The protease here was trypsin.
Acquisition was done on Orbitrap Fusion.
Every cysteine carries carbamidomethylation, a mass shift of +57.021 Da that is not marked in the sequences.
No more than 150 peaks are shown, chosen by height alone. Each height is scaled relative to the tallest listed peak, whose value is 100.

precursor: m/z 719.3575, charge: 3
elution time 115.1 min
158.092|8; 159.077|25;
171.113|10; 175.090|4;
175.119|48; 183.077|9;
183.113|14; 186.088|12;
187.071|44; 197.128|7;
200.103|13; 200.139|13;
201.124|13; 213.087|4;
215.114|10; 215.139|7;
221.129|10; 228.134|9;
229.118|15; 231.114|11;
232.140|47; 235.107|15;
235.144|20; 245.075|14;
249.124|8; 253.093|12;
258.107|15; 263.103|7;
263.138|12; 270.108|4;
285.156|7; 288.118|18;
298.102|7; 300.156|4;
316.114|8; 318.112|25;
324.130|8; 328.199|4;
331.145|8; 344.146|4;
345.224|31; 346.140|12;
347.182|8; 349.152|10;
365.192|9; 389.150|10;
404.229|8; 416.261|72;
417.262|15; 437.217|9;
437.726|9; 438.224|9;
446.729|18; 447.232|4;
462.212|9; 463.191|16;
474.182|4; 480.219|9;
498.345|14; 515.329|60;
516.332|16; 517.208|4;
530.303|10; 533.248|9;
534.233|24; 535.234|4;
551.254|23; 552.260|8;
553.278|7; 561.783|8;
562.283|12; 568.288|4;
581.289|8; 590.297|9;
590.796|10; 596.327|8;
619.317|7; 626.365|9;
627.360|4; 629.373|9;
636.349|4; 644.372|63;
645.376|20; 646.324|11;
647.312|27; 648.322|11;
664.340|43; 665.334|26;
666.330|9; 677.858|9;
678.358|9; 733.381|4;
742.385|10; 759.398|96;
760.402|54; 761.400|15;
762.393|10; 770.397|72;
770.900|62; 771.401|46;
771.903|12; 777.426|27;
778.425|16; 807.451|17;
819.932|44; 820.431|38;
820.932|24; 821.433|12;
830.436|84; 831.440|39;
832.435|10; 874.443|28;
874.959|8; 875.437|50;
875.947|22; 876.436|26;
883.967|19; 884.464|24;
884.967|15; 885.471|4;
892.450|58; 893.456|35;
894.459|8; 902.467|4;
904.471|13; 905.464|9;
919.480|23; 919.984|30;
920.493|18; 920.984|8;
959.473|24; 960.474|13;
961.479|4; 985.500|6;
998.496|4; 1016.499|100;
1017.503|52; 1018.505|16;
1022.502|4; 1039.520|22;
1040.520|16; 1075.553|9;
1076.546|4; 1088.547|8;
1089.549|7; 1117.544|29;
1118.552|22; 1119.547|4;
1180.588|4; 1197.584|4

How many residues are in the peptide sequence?
Its length is 20 residues.

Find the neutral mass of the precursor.
2155.051 Da, where the mass equals 3 times (m/z − 1.00728).

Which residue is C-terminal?
Arginine, written R.

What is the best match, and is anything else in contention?
QVHDALLDFTGEADEVALGR
Posterior probability: 0.99
Other possibilities: n/a

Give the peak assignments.
158.092 y1-NH3, 159.077 internal TG, 171.113 internal VA, 175.119 y1, 200.139 a2, 201.124 internal LD-CO, 215.114 y2-NH3, 221.129 internal FT-CO, 228.134 b2, 229.118 internal LD, 231.114 internal FT-H2O, 232.140 y2, 235.107 internal DF-CO, 245.075 internal DE, 249.124 internal FT, 253.093 internal HD, 258.107 internal GEA, 263.103 internal DF, 270.108 internal TGE-H2O, 288.118 internal TGE, 298.102 internal EAD-H2O, 300.156 internal DAL, 316.114 internal EAD, 324.130 internal HDA, 328.199 y3-NH3, 344.146 internal DEV, 345.224 y3, 347.182 b3-H2O, 365.192 b3, 416.261 y4, 417.262 y4 isotope, 437.217 internal HDAL, 437.726 b8-H2O(2+), 438.224 b8-H2O(2+) isotope, 446.729 b8(2+), 447.232 b8(2+) isotope, 462.212 b4-H2O, 463.191 b4-NH3, 480.219 b4, 515.329 y5, 516.332 y5 isotope, 533.248 b5-H2O, 534.233 b5-NH3, 535.234 b5-NH3 isotope, 551.254 b5, 552.260 b5 isotope, 561.783 b10-H2O(2+), 590.297 b11-H2O(2+), 590.796 b11-H2O(2+) isotope, 626.365 y6-H2O, 636.349 a6, 644.372 y6, 645.376 y6 isotope, 646.324 b6-H2O, 647.312 b6-NH3, 664.340 b6, 759.398 y7, 760.402 y7 isotope, 761.400 y7 2nd isotope, 777.426 b7, 778.425 b7 isotope, 830.436 y8, 831.440 y8 isotope, 874.443 b8-H2O, 892.450 b8, 893.456 b8 isotope, 894.459 b8 2nd isotope, 959.473 y9, 960.474 y9 isotope, 961.479 y9 2nd isotope, 998.496 y10-H2O, 1016.499 y10, 1017.503 y10 isotope, 1018.505 y10 2nd isotope, 1039.520 b9, 1040.520 b9 isotope, 1117.544 y11, 1118.552 y11 isotope, 1119.547 y11 2nd isotope, 1197.584 b11
Probably mixed in: ADMAQVGQYVGLDISEFRR [z=3] - 187.071 b2, 318.112 b3, 389.150 b4, 517.208 b5, 807.451 y6